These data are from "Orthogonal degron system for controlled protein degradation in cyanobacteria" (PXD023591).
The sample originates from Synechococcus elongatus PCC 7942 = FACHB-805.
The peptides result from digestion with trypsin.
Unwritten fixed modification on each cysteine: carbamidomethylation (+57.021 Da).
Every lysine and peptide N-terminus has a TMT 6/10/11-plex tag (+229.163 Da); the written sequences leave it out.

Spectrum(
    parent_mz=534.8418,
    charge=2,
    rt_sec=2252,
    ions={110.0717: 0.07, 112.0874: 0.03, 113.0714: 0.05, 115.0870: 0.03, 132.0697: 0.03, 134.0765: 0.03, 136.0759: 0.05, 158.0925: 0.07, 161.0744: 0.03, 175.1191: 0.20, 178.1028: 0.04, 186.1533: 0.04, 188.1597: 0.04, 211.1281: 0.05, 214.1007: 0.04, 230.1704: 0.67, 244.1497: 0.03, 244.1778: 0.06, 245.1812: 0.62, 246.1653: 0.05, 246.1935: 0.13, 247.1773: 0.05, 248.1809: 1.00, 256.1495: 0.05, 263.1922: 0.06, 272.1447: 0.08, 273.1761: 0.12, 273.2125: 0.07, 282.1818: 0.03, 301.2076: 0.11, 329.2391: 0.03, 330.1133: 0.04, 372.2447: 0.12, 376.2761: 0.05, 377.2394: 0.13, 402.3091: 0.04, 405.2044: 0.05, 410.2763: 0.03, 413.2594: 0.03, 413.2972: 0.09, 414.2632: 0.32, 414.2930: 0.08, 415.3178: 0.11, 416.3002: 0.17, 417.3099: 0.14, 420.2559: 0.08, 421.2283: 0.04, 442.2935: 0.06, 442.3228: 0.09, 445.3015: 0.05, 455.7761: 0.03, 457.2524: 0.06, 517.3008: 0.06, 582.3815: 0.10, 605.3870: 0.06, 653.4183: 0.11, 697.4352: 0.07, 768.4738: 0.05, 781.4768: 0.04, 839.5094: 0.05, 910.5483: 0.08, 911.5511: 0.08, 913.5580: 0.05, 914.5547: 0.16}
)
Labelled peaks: 175.1191 [y1], 244.1497 [y4++], 697.4352 [y6], 768.4738 [y7], 301.2076 [b1], 372.2447 [b2], 582.3815 [b4], 653.4183 [b5], 781.4768 [b6], 158.0925 [y1-NH3], 273.2125 [a1], 112.0874 [Imm-R-NH3], 230.1704 [tag ion]
Peptide call: AAPLAQLR
Conf.: fairly high
Mods: only the fixed ones
Formula: C45[13C]4H86N13[15N]O12
Theoretical neutral mass: 1067.6654 Da
Intensity explained: 25%
Bonds covered: 6 of 7
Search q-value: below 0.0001
Order not shown by the fragments: P3-L4